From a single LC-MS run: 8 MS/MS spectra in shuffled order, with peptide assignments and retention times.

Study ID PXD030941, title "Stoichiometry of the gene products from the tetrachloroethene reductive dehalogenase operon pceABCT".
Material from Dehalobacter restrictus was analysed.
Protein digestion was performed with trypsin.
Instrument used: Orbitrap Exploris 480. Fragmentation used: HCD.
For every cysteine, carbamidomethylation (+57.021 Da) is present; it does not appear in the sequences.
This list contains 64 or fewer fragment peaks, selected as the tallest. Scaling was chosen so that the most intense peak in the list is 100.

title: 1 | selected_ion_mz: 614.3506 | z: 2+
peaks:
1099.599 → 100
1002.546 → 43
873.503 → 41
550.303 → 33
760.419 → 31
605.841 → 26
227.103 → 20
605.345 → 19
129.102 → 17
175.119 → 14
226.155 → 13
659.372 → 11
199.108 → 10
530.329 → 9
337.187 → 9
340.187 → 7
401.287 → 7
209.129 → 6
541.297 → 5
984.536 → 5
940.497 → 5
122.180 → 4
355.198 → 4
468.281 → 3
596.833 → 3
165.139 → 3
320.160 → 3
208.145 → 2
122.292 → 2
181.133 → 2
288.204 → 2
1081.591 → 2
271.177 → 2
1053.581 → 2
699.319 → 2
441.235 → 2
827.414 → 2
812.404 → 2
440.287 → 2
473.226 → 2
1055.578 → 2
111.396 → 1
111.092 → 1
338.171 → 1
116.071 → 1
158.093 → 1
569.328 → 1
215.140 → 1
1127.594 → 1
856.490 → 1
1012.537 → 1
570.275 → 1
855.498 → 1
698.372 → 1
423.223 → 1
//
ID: KPELTEELIR, 0.99
Matched peaks: [(158.093, "y1-NH3"), (175.119, "y1"), (199.108, "internal-PE-CO"), (208.145, "b2-H2O"), (209.129, "b2-NH3"), (215.140, "internal-LT"), (226.155, "b2"), (227.103, "internal-PE"), (271.177, "y2-NH3"), (288.204, "y2"), (337.187, "b3-H2O"), (338.171, "b3-NH3"), (340.187, "internal-PEL"), (355.198, "b3"), (401.287, "y3"), (440.287, "a4"), (441.235, "internal-PELT"), (468.281, "b4"), (473.226, "internal-ELTE"), (530.329, "y4"), (541.297, "y9-H2O 2+"), (550.303, "y9 2+"), (569.328, "b5"), (570.275, "internal-PELTE"), (605.345, "precursor-H2O 2+"), (605.841, "precursor-NH3 2+"), (659.372, "y5"), (698.372, "b6"), (699.319, "internal-PELTEE"), (760.419, "y6"), (827.414, "b7"), (855.498, "y7-H2O"), (873.503, "y7"), (940.497, "b8"), (984.536, "y8-H2O"), (1002.546, "y8"), (1053.581, "b9"), (1081.591, "y9-H2O"), (1099.599, "y9")]
Recorded at 51.7 min

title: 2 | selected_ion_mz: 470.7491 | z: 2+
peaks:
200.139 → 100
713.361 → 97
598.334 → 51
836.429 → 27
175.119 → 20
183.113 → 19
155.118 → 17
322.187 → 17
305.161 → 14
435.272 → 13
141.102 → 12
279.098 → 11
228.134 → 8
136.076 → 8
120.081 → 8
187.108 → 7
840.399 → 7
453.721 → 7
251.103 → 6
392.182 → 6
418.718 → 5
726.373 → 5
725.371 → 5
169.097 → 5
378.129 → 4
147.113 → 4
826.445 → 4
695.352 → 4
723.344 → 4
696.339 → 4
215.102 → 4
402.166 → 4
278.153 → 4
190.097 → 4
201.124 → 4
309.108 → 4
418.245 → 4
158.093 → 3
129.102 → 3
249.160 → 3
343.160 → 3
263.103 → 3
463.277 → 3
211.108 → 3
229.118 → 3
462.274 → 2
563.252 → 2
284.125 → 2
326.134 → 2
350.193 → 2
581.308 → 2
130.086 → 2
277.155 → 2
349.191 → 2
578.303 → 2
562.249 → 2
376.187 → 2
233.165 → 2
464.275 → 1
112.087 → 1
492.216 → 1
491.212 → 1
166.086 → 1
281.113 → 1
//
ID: NIDYIFR, 0.99
Matched peaks: [(112.087, "immonium R-NH3"), (120.081, "immonium F"), (136.076, "immonium Y"), (158.093, "y1-NH3"), (175.119, "y1"), (200.139, "a2"), (201.124, "internal-ID-CO"), (211.108, "b2-NH3"), (228.134, "b2"), (229.118, "internal-ID"), (249.160, "internal-YI-CO"), (251.103, "internal-DY-CO"), (277.155, "internal-YI"), (279.098, "internal-DY"), (305.161, "y2-NH3"), (322.187, "y2"), (326.134, "b3-NH3"), (343.160, "b3"), (392.182, "internal-IDY"), (418.245, "y3-NH3"), (435.272, "y3"), (581.308, "y4-NH3"), (598.334, "y4"), (695.352, "y5-H2O"), (696.339, "y5-NH3"), (713.361, "y5"), (826.445, "y6")]
Recorded at 59.1 min

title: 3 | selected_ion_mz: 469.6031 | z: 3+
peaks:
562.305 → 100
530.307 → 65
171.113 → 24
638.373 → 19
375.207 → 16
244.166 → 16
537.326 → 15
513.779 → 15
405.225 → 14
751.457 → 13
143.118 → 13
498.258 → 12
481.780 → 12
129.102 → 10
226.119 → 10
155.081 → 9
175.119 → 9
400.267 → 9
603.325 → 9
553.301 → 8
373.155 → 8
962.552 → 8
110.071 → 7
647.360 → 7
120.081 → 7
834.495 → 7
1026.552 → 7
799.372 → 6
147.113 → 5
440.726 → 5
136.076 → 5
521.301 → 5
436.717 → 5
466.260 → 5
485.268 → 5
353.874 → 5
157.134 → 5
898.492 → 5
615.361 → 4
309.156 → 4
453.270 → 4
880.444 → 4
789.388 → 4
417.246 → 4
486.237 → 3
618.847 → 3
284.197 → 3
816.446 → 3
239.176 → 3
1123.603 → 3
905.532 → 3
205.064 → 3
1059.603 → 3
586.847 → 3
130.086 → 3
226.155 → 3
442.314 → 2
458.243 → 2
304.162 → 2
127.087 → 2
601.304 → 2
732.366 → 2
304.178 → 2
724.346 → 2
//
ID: IGLPGAM(ox)LTHRPK, 0.99
Matched peaks: [(110.071, "immonium H"), (127.087, "internal-PG-CO"), (129.102, "y1-H2O"), (130.086, "y1-NH3"), (143.118, "a2"), (147.113, "y1"), (155.081, "internal-PG"), (171.113, "b2"), (226.119, "internal-PGA"), (226.155, "y2-H2O"), (244.166, "y2"), (284.197, "b3"), (373.155, "internal-PGAM(ox)"), (375.207, "y10 3+"), (400.267, "y3"), (453.270, "y8-CH4SO 2+"), (481.780, "y9-CH4SO 2+"), (485.268, "y8 2+"), (486.237, "internal-PGAM(ox)L"), (513.779, "y9 2+"), (530.307, "y10-CH4SO 2+"), (537.326, "y4"), (553.301, "y10-H2O 2+"), (562.305, "y10 2+"), (586.847, "y11-CH4SO 2+"), (615.361, "y12-CH4SO 2+"), (618.847, "y11 2+"), (638.373, "y5"), (647.360, "y12 2+"), (751.457, "y6"), (834.495, "y7-CH4SO"), (898.492, "y7"), (905.532, "y8-CH4SO"), (962.552, "y9-CH4SO"), (1026.552, "y9"), (1059.603, "y10-CH4SO"), (1123.603, "y10")]
Further peaks fit a co-eluting peptide: M(ox)GEWIER/2 at m/z 468.72, with y1 175.119, b2 205.064, y2 304.162, y3 417.246, y4 603.325, y5 732.366, y6 789.388
Recorded at 47.6 min

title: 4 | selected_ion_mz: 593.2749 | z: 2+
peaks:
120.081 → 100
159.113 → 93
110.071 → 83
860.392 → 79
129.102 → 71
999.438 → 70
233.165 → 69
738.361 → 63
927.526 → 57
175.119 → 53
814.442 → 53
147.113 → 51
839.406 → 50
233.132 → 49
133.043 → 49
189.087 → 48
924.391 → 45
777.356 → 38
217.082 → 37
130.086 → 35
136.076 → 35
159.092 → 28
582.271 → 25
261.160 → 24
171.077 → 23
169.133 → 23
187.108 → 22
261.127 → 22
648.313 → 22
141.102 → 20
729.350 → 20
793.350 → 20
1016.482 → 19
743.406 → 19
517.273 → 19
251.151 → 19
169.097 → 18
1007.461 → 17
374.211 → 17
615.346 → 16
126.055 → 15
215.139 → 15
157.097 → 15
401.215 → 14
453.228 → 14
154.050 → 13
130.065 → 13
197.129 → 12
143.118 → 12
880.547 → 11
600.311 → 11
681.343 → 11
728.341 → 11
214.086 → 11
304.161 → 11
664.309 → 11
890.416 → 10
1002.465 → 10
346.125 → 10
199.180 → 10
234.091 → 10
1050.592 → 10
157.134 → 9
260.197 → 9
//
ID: SVCTGVEMFR, 0.99
Matched peaks: [(120.081, "immonium F"), (133.043, "immonium C(cam)"), (159.113, "a2"), (169.097, "b2-H2O"), (175.119, "y1"), (187.108, "b2"), (453.228, "y3"), (582.271, "y4"), (664.309, "y5-NH3"), (681.343, "y5"), (738.361, "y6"), (839.406, "y7"), (999.438, "y8")]
Recorded at 55.5 min

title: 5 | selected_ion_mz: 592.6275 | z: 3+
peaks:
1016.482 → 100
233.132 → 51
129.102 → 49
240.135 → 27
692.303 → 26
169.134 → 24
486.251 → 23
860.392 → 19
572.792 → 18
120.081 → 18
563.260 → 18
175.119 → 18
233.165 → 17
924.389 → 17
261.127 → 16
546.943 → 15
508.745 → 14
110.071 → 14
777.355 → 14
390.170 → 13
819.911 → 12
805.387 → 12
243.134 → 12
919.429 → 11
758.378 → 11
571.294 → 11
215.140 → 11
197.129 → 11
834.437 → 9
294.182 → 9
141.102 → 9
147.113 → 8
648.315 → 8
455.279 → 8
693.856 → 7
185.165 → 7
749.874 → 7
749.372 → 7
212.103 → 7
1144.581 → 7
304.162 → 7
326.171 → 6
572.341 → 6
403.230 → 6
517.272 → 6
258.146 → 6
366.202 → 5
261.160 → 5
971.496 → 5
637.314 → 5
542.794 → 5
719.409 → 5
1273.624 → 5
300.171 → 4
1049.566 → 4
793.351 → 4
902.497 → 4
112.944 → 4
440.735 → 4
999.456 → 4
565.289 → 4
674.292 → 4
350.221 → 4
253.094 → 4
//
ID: M(ox)LEIEKPNIECVER, 0.99
Matched peaks: [(175.119, "y1"), (197.129, "b2-CH4SO"), (212.103, "internal-PN"), (215.140, "internal-LE-CO"), (233.132, "a2"), (240.135, "internal-EK-H2O"), (243.134, "internal-LE"), (258.146, "internal-EK"), (261.127, "b2"), (304.162, "y2"), (326.171, "b3-CH4SO"), (390.170, "b3"), (403.230, "y3"), (486.251, "b8 2+"), (508.745, "y8 2+"), (542.794, "b9 2+"), (563.260, "y4"), (571.294, "precursor-CH4SO 3+"), (572.792, "y9 2+"), (637.314, "y10 2+"), (674.292, "y5-H2O"), (692.303, "y5"), (693.856, "y11 2+"), (749.372, "y12-H2O 2+"), (749.874, "y12-H2O 2+ iso1"), (758.378, "y12 2+"), (805.387, "y6"), (919.429, "y7"), (971.496, "b8"), (999.456, "y8-NH3"), (1016.482, "y8"), (1144.581, "y9"), (1273.624, "y10")]
Further peaks fit a co-eluting peptide: LFM(ox)EMNVER/2 at m/z 592.78, with b2 261.160, y4 517.272, y5 648.315, y6 777.355, y7 924.389
Recorded at 53.7 min

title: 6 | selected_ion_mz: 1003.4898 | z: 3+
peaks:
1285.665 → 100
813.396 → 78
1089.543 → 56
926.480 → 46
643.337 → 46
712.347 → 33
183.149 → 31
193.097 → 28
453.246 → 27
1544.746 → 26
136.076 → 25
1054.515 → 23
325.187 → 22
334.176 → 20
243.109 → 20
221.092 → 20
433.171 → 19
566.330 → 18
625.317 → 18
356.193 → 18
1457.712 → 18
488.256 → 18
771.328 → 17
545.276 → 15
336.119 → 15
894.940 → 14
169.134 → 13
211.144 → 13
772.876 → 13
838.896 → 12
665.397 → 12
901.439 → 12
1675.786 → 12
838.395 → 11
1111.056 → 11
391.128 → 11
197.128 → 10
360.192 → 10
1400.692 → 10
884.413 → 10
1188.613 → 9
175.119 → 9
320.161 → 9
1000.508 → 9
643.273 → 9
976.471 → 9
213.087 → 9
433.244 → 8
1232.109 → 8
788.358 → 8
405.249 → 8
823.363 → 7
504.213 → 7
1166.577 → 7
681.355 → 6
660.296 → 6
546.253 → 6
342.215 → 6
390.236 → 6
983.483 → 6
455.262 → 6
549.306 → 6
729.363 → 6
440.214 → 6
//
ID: GYDPINQLVGYLMSGDPVYITSHNQAR, 0.99
Matched peaks: [(136.076, "immonium Y"), (169.134, "internal-PV-CO"), (175.119, "y1"), (183.149, "internal-PI-CO"), (193.097, "a2"), (197.128, "internal-PV"), (211.144, "internal-PI"), (213.087, "internal-DP"), (221.092, "b2"), (243.109, "internal-NQ"), (320.161, "internal-VGY"), (325.187, "internal-PIN"), (334.176, "internal-GYL"), (336.119, "b3"), (356.193, "internal-INQ"), (360.192, "internal-PVY"), (391.128, "internal-MSGD"), (433.171, "b4"), (433.244, "internal-LVGY"), (440.214, "internal-DPIN"), (453.246, "internal-PINQ"), (455.262, "internal-NQLV"), (488.256, "y4"), (545.276, "y9 2+"), (546.253, "b5"), (566.330, "internal-PINQL"), (625.317, "y5"), (643.273, "b6-NH3"), (643.337, "y11 2+"), (660.296, "b6"), (665.397, "internal-PINQLV"), (712.347, "y6"), (729.363, "y13 2+"), (771.328, "b7-NH3"), (772.876, "y14 2+"), (788.358, "b7"), (813.396, "y7"), (838.395, "y15 2+"), (838.896, "y15 2+ iso1"), (884.413, "b8-NH3"), (894.940, "y16 2+"), (901.439, "b8"), (926.480, "y8"), (976.471, "y17 2+"), (983.483, "b9-NH3"), (1000.508, "b9"), (1054.515, "y19 2+"), (1089.543, "y9"), (1111.056, "y20 2+"), (1166.577, "y21-NH3 2+"), (1188.613, "y10"), (1232.109, "y22 2+"), (1285.665, "y11"), (1400.692, "y12"), (1457.712, "y13"), (1544.746, "y14"), (1675.786, "y15")]
Recorded at 77.3 min

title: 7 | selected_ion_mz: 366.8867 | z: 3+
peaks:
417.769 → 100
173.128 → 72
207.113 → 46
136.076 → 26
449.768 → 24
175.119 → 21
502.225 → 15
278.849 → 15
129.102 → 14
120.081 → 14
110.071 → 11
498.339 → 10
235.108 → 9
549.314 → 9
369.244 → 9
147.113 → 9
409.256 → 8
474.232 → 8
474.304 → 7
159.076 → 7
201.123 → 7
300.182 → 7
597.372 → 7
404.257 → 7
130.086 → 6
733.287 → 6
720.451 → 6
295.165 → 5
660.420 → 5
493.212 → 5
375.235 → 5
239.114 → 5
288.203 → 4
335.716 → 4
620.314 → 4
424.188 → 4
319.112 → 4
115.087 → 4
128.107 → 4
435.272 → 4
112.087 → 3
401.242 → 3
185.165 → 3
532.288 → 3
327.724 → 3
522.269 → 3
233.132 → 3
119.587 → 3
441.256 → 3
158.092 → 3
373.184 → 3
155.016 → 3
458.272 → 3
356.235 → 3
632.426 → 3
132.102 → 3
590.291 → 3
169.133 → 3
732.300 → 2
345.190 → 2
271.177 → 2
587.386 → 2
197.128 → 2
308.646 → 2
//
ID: SLPM(ox)RPIIR, 0.99
Matched peaks: [(112.087, "immonium R-NH3"), (158.092, "y1-NH3"), (173.128, "a2"), (175.119, "y1"), (201.123, "b2"), (271.177, "y2-NH3"), (288.203, "y2"), (300.182, "y7 3+"), (327.724, "y5 2+"), (369.244, "y6-CH4SO 2+"), (401.242, "y6 2+"), (417.769, "y7-CH4SO 2+"), (441.256, "y7-NH3 2+"), (449.768, "y7 2+"), (498.339, "y4")]
Recorded at 45.9 min

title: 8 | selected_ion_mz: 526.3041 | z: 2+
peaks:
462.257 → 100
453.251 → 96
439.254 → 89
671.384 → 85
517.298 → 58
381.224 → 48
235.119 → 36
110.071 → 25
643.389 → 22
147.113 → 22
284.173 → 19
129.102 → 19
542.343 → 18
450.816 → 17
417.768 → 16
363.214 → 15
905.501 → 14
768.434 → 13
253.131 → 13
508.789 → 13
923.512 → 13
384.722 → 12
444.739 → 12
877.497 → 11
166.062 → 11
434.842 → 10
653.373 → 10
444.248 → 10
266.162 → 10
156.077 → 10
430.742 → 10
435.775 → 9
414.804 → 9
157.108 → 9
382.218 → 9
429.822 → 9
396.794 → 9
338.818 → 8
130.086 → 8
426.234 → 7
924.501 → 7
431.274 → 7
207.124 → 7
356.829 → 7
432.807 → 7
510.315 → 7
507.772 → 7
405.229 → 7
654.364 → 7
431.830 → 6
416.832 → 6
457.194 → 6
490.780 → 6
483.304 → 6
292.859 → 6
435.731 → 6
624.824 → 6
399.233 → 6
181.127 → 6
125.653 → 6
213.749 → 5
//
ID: RISGKEPHK, 0.95
Matched peaks: [(110.071, "immonium H"), (129.102, "y1-H2O"), (130.086, "y1-NH3"), (147.113, "y1"), (207.124, "internal-PH-CO"), (235.119, "internal-PH"), (266.162, "y2-H2O"), (284.173, "y2"), (363.214, "y3-H2O"), (381.224, "y3"), (384.722, "b7 2+"), (439.254, "y8-H2O 2+"), (444.248, "b8-H2O 2+"), (444.739, "b8-NH3 2+"), (453.251, "b8 2+"), (517.298, "precursor-H2O 2+"), (542.343, "b5"), (643.389, "a6"), (653.373, "b6-H2O"), (654.364, "b6-NH3"), (671.384, "b6"), (768.434, "b7"), (877.497, "y8-H2O"), (905.501, "b8")]
Recorded at 24.6 min